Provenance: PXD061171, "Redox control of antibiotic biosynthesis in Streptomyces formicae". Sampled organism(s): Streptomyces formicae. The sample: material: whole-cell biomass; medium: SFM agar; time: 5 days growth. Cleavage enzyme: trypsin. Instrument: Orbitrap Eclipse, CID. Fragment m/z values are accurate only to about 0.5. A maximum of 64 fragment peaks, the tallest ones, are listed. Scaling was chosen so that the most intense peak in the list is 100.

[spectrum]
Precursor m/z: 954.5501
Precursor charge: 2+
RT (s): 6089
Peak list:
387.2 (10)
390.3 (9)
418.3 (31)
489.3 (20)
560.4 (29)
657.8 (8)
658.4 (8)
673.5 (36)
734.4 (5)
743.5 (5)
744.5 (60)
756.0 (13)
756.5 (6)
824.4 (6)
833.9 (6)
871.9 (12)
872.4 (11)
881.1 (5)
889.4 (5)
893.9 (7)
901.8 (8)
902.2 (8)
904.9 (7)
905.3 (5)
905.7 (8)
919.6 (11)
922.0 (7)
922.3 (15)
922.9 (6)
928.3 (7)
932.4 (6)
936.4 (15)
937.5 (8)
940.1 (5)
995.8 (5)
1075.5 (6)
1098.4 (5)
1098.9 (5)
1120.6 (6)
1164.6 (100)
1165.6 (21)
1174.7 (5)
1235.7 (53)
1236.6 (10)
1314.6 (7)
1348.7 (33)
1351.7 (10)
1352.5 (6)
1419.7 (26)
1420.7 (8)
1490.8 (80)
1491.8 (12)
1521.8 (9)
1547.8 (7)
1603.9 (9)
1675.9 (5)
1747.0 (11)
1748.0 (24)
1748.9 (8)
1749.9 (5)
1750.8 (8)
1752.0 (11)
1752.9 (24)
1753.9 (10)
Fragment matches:
mz,ion
387.2,y3+
390.3,a1+
418.3,b1+
489.3,b2+
560.4,b3+
673.5,b4+
734.4,y6+
744.5,b5+
1075.5,b8+
1164.6,y10+
1165.6,y10+ isotope
1174.7,b9+
1235.7,y11+
1236.6,y11+ isotope
1348.7,y12+
1419.7,y13+
1420.7,y13+ isotope
1490.8,y14+
1491.8,y14+ isotope
1521.8,b12+
1603.9,b13-NH3+
Candidate: (tmtpro)-IAALAPYAVTMDVLR, very high
Modified residues: a TMTpro tag on the N-terminus | Formula: C81[13C]7H147N19[15N]2O23S | Calculated mass: 1907.0875 Da | Mass error: -1.0 ppm | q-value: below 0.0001 | Species: Streptomyces formicae | Neutral mass: 1907.086 Da